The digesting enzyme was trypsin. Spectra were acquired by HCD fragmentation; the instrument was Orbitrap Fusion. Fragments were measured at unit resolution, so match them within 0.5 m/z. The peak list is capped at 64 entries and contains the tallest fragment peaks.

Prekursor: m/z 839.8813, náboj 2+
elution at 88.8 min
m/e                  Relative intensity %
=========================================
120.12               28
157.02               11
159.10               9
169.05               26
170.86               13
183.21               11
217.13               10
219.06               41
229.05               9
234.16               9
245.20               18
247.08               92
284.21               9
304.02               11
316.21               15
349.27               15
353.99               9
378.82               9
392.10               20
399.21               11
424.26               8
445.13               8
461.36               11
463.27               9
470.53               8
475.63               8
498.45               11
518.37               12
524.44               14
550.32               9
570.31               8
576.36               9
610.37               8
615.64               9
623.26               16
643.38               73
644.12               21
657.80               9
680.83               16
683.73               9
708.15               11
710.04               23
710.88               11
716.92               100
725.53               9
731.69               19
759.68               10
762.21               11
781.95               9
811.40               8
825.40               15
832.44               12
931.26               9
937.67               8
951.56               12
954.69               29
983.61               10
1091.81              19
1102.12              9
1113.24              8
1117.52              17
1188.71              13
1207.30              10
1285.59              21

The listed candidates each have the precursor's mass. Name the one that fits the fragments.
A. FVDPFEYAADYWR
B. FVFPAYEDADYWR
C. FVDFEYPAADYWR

The peptide is FVFPAYEDADYWR (B). Matches (b and y ions) = 5 for A, 11 for B and 4 for C.

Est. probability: 99%
Labelled peaks: 524.44 -> y3; 825.40 -> y6; 1117.52 -> y8; 1188.71 -> y9; 1285.59 -> y10; 643.38 -> y10^2; 716.92 -> y11^2; 247.08 -> b2; 725.53 -> b6; 937.67 -> y7-NH3; 229.05 -> b2-H2O; 951.56 -> b8-H2O; 219.06 -> a2; 463.27 -> a4; 159.10 -> imm(W)